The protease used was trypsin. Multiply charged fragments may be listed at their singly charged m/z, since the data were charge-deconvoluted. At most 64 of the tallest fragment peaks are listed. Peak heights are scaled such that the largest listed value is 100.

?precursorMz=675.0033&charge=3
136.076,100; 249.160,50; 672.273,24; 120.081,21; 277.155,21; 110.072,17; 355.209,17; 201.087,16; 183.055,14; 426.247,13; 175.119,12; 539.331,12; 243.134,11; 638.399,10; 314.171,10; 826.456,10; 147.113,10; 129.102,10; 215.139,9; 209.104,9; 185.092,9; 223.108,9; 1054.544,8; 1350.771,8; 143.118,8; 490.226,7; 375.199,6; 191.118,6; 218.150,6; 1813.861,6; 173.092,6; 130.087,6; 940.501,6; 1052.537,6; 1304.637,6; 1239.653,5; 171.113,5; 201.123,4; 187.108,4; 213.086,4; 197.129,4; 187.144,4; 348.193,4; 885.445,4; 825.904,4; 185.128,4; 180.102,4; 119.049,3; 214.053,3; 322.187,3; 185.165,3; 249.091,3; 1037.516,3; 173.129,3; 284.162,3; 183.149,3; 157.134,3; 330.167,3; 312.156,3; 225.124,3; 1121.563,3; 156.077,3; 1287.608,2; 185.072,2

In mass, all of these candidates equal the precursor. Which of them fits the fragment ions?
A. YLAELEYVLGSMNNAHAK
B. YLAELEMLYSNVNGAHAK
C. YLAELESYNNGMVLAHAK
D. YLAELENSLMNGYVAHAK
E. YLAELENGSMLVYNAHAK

C
How many b and y ions does each candidate match? 7 for A, 7 for B, 12 for C, 7 for D and 7 for E.

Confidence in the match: confident, 99%
Fragment assignments: Y immonium 136.076; a2 249.160; b2 277.155; H immonium 110.072; y3 355.209; internal AE 201.087; y4 426.247; y5 539.331; internal EL 243.134; y6 638.399; internal LAE 314.171; y8 826.456; y1 147.113; y1-H2O 129.102; internal EL-CO 215.139; internal AH 209.104; y10 1054.544; y2 218.150; internal AE-CO 173.092; y1-NH3 130.087; y9 940.501; y12 1304.637; y2-NH3 201.123; b3 348.193; internal LA 185.128; internal LAH 322.187; y10-NH3 1037.516; internal LA-CO 157.134; internal LES 330.167; internal LES-H2O 312.156; internal EL-H2O 225.124; y12-NH3 1287.608